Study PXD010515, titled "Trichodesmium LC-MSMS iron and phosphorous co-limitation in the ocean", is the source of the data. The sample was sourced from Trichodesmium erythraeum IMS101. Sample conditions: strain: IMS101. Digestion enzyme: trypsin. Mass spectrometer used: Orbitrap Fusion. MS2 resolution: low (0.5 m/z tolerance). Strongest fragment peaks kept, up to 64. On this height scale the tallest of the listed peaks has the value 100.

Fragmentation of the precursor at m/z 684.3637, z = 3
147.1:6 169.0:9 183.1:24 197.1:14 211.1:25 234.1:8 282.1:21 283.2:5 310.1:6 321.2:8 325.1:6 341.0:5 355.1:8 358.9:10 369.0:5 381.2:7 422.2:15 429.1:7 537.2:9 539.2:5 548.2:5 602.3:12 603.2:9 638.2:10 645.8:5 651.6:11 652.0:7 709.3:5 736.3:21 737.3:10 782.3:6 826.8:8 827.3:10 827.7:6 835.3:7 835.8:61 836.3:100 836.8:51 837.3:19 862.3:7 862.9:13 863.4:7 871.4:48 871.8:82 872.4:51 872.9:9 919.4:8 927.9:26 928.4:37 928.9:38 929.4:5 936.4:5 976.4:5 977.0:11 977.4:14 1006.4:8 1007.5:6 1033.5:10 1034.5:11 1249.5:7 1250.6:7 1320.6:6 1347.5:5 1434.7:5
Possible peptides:
* VPLAPARPSEPTVAQDTSSK | confident
Formula: C88H147N25O31 | Calculated monoisotopic mass: 2050.0695 Da | Share of listed intensity explained: 48% | Bonds covered: 14 of 19 | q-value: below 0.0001 | Protein match: Cyclic nucleotide-regulated ABC bacteriocin/lantibiotic exporters (Tery_1352, Q116A9) | Protein positions: 266-285 | Observed mass: 2050.069 Da
Ions assigned:
mz,ion
147.1,y1
169.0,a2
197.1,b2
234.1,y2
282.1,a3
310.1,b3
321.2,y3
381.2,b4
422.2,y4
537.2,y5
651.6,y19+++
736.3,y7
737.3,y7 M+1
826.8,y16-H2O++
835.3,y8
836.3,y16++
862.3,y17-H2O++
871.8,y17++
872.4,b9-NH3
928.4,y18++
936.4,y9
977.0,y19++
1033.5,y10
1249.5,y12
1250.6,y12 M+1